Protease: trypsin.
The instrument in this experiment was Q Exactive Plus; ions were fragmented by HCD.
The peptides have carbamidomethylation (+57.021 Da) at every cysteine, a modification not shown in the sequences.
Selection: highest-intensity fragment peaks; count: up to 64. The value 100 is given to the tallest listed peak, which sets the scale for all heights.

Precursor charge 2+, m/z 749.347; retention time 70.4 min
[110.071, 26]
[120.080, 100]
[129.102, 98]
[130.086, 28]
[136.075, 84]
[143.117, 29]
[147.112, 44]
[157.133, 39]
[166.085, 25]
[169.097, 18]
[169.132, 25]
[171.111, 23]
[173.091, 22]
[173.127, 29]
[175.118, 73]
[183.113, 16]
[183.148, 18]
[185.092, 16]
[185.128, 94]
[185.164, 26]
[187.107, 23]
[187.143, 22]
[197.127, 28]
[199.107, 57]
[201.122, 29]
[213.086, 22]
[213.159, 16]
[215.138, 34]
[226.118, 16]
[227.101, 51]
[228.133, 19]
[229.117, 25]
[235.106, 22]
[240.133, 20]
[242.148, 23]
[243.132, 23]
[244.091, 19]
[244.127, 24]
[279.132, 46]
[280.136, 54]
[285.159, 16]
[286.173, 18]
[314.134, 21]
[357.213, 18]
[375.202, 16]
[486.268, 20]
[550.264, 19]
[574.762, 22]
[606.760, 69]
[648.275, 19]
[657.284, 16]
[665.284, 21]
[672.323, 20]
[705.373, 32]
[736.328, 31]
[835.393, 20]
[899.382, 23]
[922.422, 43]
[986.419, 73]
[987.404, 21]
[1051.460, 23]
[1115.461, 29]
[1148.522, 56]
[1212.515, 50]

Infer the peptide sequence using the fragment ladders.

From precursor m/z 749.347 and charge 2+, the neutral mass comes to 1496.679 Da.

Reading the y ions from the C-terminus, with water plus a proton (19.018) as the start:
y1 175.118: +156.100 = R
y 550.264: +375.146 = an unread stretch
y 665.284: +115.020 = D
y 736.328: +71.044 = A
y 899.382: +163.054 = Y
y 986.419: +87.037 = S
y 1115.461: +129.042 = E
y 1212.515: +97.054 = P
The gap from the last y ion to the whole peptide (MH+) is 285.17, which corresponds to an unread stretch

b series, read from the N-terminus, starting from a proton (1.007):
b2 185.128: +184.121 = a gap consistent with A + L/I
b3 286.173: +101.045 = T

That gives [184.121 Da]TPESYAD[375.146 Da]R; these steps do not settle the rest.

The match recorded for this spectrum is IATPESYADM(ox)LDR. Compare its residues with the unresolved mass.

184.121: IA, 184.121 by calculation
375.146: M(ox)LD, 375.146 by calculation
Calculated mass 1496.682 Da; observed 1496.679 Da.

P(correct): 99%
Fragment matches:
185.13 b2
136.08 Y immonium
175.12 y1
986.42 y8
606.76 y10++
1148.52 y10-CH4SO
1212.52 y10
922.42 y8-CH4SO
157.13 a2
736.33 y6
1115.46 y9
1051.46 y9-CH4SO
899.38 y7
574.76 y10-CH4SO++
314.13 PES internal
665.28 y5
835.39 y7-CH4SO
486.27 y4-CH4SO
550.26 y4
286.17 b3
657.28 y11++